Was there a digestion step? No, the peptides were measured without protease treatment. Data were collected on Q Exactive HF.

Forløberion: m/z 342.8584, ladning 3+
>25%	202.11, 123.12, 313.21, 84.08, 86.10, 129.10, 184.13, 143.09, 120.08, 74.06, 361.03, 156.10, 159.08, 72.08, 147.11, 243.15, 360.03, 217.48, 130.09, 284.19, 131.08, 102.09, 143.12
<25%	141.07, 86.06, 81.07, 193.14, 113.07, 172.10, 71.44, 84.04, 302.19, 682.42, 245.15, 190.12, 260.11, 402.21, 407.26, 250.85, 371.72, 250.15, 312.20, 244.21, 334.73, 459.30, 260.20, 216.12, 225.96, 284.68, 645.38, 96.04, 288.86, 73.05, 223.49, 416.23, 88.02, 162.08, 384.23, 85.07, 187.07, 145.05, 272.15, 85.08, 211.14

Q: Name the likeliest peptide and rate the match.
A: GTGEFKFLK - highly likely

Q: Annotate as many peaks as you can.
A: 147.11 is y1+, 74.06 is y1++, 260.20 is y2+, 407.26 is y3+, 682.42 is y5+, 159.08 is b2+, 129.10 is y1-H2O+, 130.09 is y1-NH3+, 141.07 is b2-H2O+, 131.08 is a2+, 84.04 is imm(E-H2O), 84.08 is imm(K-NH3), 86.10 is imm(L/I), 120.08 is imm(F)

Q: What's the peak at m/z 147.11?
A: m/z 147.11 is assigned as y1+, that is, the last residue (K), charge 1+.

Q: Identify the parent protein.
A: Protocadherin beta-4 (PCDHB4, Q9Y5E5), residues 759 to 767.

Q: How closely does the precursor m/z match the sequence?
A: Compared with the calculated m/z (342.8588), the error amounts to -1.2 ppm.

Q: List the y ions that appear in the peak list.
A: y1, y2, y3 and y5.